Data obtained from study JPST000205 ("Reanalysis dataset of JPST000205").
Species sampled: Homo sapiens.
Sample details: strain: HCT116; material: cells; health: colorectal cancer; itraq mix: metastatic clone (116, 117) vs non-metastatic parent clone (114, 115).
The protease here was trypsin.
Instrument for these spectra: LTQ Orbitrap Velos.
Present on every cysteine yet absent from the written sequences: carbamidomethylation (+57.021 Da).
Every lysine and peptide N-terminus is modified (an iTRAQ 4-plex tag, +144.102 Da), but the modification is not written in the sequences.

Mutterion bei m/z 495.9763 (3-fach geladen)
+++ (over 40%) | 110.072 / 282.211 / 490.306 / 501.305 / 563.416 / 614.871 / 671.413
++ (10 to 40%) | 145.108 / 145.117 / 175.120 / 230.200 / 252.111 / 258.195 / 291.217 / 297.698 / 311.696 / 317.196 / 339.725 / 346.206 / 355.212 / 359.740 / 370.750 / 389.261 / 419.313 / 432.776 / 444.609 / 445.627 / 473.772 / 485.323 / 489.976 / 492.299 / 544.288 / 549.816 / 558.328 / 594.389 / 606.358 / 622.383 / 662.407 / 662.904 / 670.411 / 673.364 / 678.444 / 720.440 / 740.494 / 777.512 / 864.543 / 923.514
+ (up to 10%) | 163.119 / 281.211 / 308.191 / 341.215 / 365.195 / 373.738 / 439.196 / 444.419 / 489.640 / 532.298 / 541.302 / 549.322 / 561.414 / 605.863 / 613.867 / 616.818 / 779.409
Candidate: ILNHSVDKK
Probability: 0.90
Runners-up: IINHSVDKK 0.05
Elemental formula: C58[13C]9H116N17[15N]3O17
Precursor mass error: +2.0 ppm
Share of listed intensity explained: 62%
Measured neutral mass: 1484.907 Da
Order taken from the database: none
Annotation, taking the likeliest candidate: 110.072 immonium H, 230.200 a1, 252.111 internal NH, 258.195 b1, 282.211 y2^2, 291.217 y1, 311.696 b4^2, 339.725 y3^2, 346.206 b5-H2O^2, 355.212 b5^2, 365.195 internal LNH, 389.261 y4^2, 432.776 y5^2, 439.196 internal HSVD, 485.323 b3, 489.976 prec-H2O^3, 490.306 prec-NH3^3, 492.299 y6-H2O^2, 501.305 y6^2, 549.322 y7-H2O^2, 549.816 y7-NH3^2, 558.328 y7^2, 563.416 y2, 594.389 a4, 605.863 y8-H2O^2, 606.358 y8-NH3^2, 614.871 y8^2, 622.383 b4, 678.444 y3, 777.512 y4, 864.543 y5, 923.514 b7